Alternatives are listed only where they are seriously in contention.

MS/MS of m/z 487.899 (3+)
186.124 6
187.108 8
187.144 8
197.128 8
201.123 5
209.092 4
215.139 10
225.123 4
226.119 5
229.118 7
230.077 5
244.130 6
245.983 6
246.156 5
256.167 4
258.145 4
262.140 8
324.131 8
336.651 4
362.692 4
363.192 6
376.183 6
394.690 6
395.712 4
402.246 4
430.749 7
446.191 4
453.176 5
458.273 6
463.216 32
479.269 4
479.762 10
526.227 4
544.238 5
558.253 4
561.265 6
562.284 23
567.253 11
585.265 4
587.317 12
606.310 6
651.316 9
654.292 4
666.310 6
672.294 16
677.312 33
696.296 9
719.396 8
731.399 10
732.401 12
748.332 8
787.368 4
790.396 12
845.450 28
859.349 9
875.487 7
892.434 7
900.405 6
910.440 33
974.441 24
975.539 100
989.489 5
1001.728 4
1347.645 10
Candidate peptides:
* GGDDKAQLDVSNDK [secure]
Formula: C58H96N18O26 | Intensity explained: 28% | Protein: Protein PSP2 (PSP2, P50109) | Residues: 366-379
Interpreted peaks:
- 230.077: b3
- 244.130: y2-H2O
- 262.140: y2
- 336.651: b7++
- 376.183: y3
- 446.191: y4-NH3
- 463.216: y4
- 526.227: b6-H2O
- 544.238: b6
- 562.284: y5
- 672.294: b7
- 677.312: y6
- 790.396: y7
- 900.405: b9
- 989.489: y9
- 1347.645: y12

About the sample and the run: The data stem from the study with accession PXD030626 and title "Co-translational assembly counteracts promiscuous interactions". The sample was taken from Saccharomyces cerevisiae. Conditions of this sample: material: affinity pull-down eluate. Enzyme used for proteolysis: trypsin. Acquired on Orbitrap Fusion Lumos. Fragments with a clear isotope pattern were recalculated as singly charged ions.